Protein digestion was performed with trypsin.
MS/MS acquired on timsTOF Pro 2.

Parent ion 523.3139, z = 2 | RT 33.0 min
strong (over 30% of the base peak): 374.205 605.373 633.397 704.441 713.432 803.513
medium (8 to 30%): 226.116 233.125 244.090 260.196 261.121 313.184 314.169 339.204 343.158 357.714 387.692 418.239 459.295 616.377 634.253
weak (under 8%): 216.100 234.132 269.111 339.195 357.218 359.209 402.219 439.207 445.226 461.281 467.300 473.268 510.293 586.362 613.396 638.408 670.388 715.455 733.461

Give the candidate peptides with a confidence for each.
AELVPYLLK, probability 99%

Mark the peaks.
- 260.196: y2+
- 314.169: b3+
- 510.293: b5+
- 616.377: y5-NH3+
- 633.397: y5+